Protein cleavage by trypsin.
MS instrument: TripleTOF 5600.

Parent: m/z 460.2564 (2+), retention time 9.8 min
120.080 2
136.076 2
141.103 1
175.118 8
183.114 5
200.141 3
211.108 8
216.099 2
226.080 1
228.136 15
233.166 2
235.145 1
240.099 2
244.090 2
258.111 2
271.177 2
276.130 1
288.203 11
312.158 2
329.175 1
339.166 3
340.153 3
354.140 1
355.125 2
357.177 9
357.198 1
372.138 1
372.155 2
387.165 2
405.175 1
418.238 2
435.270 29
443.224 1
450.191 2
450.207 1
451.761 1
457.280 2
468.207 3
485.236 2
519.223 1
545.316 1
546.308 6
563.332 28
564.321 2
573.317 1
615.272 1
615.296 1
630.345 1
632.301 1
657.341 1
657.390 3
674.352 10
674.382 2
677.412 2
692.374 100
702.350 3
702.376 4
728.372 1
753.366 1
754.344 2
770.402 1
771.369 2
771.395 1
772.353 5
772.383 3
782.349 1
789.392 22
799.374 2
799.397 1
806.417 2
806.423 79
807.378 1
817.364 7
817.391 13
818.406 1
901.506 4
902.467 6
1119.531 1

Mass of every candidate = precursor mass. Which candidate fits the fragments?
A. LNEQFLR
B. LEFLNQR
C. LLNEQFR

A (LNEQFLR). Matched b and y ions by option: 10 for A, 2 for B and 2 for C.

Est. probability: 0.99
Assignments: {"y5": 692.374, "y3": 435.270, "y4": 563.332, "y6-17": 789.392, "b2": 228.136, "y2": 288.203, "y5-18": 674.352, "b3": 357.177, "y1": 175.118, "b2-17": 211.108, "y4-17": 546.308, "a2": 200.141, "b3-17": 340.153, "b3-18": 339.166, "b4-17": 468.207, "y6": 806.417, "y2-17": 271.177, "F immonium": 120.080, "internal-EQF-18": 387.165, "y3-17": 418.238, "b4": 485.236, "y4-18": 545.316, "b5": 632.301, "b5-17": 615.272, "b6-17": 728.372, "internal-NEQF": 519.223, "internal-EQF": 405.175}